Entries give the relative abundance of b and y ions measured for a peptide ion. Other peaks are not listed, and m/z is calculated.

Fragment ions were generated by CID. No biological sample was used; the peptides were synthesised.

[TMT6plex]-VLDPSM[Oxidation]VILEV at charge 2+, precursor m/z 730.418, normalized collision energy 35
1213.706, 60% (b9)
1100.622, 100% (b8)
987.538, 60% (b7)
888.470, 20% (b6)
572.365, 7% (y5)
557.350, 27% (b3)
473.297, 13% (y4)
442.323, 20% (b2)
360.213, 27% (y3)
247.129, 13% (y2)

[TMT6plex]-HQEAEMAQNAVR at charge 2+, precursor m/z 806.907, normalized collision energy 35
1438.695, 7% (b11)
1339.626, 5% (b10)
1246.584, 20% (y11)
1154.546, 5% (b8)
1118.526, 15% (y10)
1026.488, 7% (b7)
989.483, 17% (y9)
955.451, 5% (b6)
918.446, 4% (y8)
824.410, 14% (b5)
789.404, 100% (y7)
719.851, 4% (b11²⁺)
695.367, 9% (b4)
670.317, 15% (b10²⁺)
658.363, 5% (y6)
634.798, 4% (b9²⁺)
624.330, 14% (b3)
623.796, 2% (y11²⁺)
587.326, 3% (y5)
577.777, 21% (b8²⁺)
559.767, 2% (y10²⁺)
513.747, 5% (b7²⁺)
495.288, 5% (b2)
478.229, 6% (b6²⁺)
459.267, 4% (y4)
395.205, 1% (y7²⁺)
367.229, 14% (b1)
345.224, 2% (y3)
274.187, 3% (y2)

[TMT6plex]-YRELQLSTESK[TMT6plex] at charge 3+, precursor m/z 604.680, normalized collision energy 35
1436.758, 1% (b10)
1349.726, 3% (b9)
1263.699, 1% (y9)
1220.684, 2% (b8)
1134.657, 5% (y8)
1119.636, 4% (b7)
1032.604, 10% (b6)
1021.573, 2% (y7)
919.520, 16% (b5)
893.514, 18% (y6)
791.461, 24% (b4)
780.430, 64% (y5)
718.883, 14% (b10²⁺)
710.404, 9% (y10²⁺)
693.398, 57% (y4)
678.377, 4% (b3)
675.367, 84% (b9²⁺)
632.353, 1% (y9²⁺)
610.845, 15% (b8²⁺)
592.350, 75% (y3)
560.322, 49% (b7²⁺)
549.335, 3% (b2)
516.806, 28% (b6²⁺)
463.308, 100% (y2)
460.264, 70% (b5²⁺)
396.234, 10% (b4²⁺)
393.234, 3% (b1)
376.276, 34% (y1)
347.203, 1% (y4²⁺)
339.692, 16% (b3²⁺)
275.171, 8% (b2²⁺)

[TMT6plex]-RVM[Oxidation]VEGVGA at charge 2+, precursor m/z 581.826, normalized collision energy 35
1016.576, 7% (b7)
917.508, 5% (b6)
860.486, 4% (b5)
777.381, 2% (y8)
731.444, 2% (b4)
632.375, 3% (b3)
537.302, 49% (b8²⁺)
531.277, 3% (y6)
508.792, 100% (b7²⁺)
485.340, 3% (b2)
459.257, 21% (b6²⁺)
432.209, 7% (y5)
430.747, 69% (b5²⁺)
386.271, 4% (b1)
366.225, 2% (b4²⁺)
303.166, 1% (y4)
246.145, 1% (y3)

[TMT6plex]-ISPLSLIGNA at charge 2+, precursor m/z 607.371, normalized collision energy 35
1010.645, 24% (b8)
953.623, 54% (b7)
840.539, 100% (b6)
784.456, 5% (y8)
727.455, 19% (b5)
640.423, 24% (b4)
574.320, 8% (y6)
487.287, 8% (y5)
430.286, 14% (b2)
374.203, 19% (y4)
343.254, 8% (b1)
261.119, 14% (y3)
204.098, 5% (y2)